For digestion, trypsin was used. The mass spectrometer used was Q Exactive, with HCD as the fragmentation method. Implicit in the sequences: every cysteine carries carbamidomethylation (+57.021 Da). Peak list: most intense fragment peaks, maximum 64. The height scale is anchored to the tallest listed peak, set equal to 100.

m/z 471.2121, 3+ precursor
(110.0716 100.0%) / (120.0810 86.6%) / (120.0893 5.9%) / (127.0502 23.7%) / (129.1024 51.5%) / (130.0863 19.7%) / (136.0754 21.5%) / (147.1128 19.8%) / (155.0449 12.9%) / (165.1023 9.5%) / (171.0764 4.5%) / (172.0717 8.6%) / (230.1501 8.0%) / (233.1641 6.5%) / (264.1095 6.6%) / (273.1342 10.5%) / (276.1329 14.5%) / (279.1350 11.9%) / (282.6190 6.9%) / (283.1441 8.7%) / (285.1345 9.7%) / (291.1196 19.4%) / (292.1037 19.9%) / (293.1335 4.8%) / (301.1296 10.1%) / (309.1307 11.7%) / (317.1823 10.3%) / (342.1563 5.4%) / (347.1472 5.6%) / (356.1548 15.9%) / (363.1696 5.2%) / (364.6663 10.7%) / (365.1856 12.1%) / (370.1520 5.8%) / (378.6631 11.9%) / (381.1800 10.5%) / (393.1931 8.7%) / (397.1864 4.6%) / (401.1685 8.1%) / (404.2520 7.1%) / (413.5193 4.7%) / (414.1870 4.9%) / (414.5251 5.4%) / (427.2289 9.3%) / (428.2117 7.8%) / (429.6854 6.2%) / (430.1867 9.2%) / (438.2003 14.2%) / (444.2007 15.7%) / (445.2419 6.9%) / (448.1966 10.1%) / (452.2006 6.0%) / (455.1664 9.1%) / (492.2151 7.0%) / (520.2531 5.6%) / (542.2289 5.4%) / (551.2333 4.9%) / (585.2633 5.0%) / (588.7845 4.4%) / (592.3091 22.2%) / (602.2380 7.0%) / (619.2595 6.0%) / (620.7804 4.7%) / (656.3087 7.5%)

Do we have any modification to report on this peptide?
Yes, it carries oxidation on M10.

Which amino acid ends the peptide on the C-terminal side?
K (lysine).

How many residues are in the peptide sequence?
Residues: 11.

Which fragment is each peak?
- 147.11: y1
- 381.18: y3
- 656.31: y5
- 397.19: y6++
- 620.78: y9++
- 414.19: y9+++
- 172.07: b2
- 309.13: b3
- 619.26: b5
- 378.66: b6++
- 452.20: b7++
- 129.10: y1-H2O
- 130.09: y1-NH3
- 230.15: y2-CH4SO
- 317.18: y3-CH4SO
- 363.17: y3-H2O
- 445.24: y4-CH4SO
- 492.22: y4-NH3
- 592.31: y5-CH4SO
- 365.19: y6-CH4SO++
- 588.78: y9-CH4SO++
- 155.04: b2-NH3
- 291.12: b3-H2O
- 292.10: b3-NH3
- 455.17: b4-NH3
- 602.24: b5-NH3
- 301.13: b5-H2O++
- 370.15: b6-NH3++
- 551.23: b9-NH3++
- 276.13: FQ internal
- 285.13: FH internal
- 448.20: HYF internal
- 110.07: H immonium
- 120.08: F immonium
- 136.08: Y immonium
- 414.53: y9+++ 13C

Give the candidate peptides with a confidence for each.
GNHYFHFQSM(+15.99)K
Confidence: 0.99